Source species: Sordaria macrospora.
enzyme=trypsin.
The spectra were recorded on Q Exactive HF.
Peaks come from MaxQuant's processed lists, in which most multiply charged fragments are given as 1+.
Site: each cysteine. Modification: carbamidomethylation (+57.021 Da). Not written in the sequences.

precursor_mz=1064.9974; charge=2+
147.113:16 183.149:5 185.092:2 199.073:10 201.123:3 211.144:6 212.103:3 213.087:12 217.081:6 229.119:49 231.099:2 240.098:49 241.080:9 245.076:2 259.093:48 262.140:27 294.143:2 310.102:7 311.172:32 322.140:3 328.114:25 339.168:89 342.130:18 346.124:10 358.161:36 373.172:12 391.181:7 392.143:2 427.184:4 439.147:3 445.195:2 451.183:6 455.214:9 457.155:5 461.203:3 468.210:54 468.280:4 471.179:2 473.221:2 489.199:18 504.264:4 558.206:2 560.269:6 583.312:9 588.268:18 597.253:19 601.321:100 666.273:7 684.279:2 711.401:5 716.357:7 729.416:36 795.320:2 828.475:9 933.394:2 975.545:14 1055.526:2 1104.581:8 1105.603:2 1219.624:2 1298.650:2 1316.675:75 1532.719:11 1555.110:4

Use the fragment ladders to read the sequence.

Precursor at m/z 1064.9974 and 2+, hence neutral mass 2127.980 Da.

Beginning at water plus a proton (19.018), read the y ions from the C-terminus:
y1 147.113: +128.095 = K
y2 262.140: +115.027 = D
y3 391.181: +129.041 = E
y4 504.264: +113.083 = L/I
y5 601.321: +97.057 = P
y6 729.416: +128.095 = K
y7 828.475: +99.059 = V
y8 975.545: +147.070 = F
y10 1219.624: +244.079 = possibly D + E, or M(+15.99) + P (order not shown)
y11 1316.675: +97.051 = P
Between the last y ion and the whole peptide (MH+): 812.31 = a gap, left open

b series, read from the N-terminus, beginning at a proton (1.007):
b? 240.098: +239.091 = a gap, left open
b? 339.168: +99.070 = V
b? 468.210: +129.042 = E
b? 597.253: +129.043 = E
b? 684.279: +87.026 = S

From b 684.279, y 1316.675 and the neutral mass: 129.04 = E

Reading, N- to C-terminus: <239.091>VEESEP<244.079>FVKPLEDK (unresolved stretches are given as masses). I and L are not distinguished.

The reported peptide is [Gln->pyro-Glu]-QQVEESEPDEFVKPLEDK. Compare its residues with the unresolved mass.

239.091 = [Gln->pyro-Glu]-QQ (calculated 239.091)
244.079 = DE (calculated 244.070)
Peptide mass: 2127.985 Da (calculated).

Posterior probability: 99%
Explained peaks:
* 147.11 = y1
* 183.15 = internal PL-CO
* 185.09 = internal PD-CO
* 199.07 = internal ES-H2O
* 201.12 = internal VE-CO
* 211.14 = internal PL
* 212.10 = a2
* 213.09 = internal PD
* 217.08 = internal ES
* 229.12 = internal VE
* 231.10 = internal EE-CO
* 240.10 = b2
* 245.08 = internal DE
* 259.09 = internal EE
* 262.14 = y2
* 311.17 = a3
* 322.14 = b3-NH3
* 328.11 = internal EES-H2O
* 339.17 = b3
* 342.13 = internal EPD
* 346.12 = internal EES
* 358.16 = internal VEE
* 373.17 = y3-H2O
* 391.18 = y3
* 392.14 = internal DEF
* 445.20 = internal VEES
* 451.18 = b4-NH3
* 455.21 = internal PLED
* 468.21 = b4
* 468.28 = internal KPLE
* 489.20 = internal PDEF
* 504.26 = y4
* 583.31 = y5-H2O
* 588.27 = internal PDEFV
* 597.25 = b5
* 601.32 = y5
* 666.27 = b6-H2O
* 684.28 = b6
* 711.40 = y6-H2O
* 729.42 = y6
* 795.32 = b7-H2O
* 828.48 = y7
* 975.55 = y8
* 1219.62 = y10
* 1316.68 = y11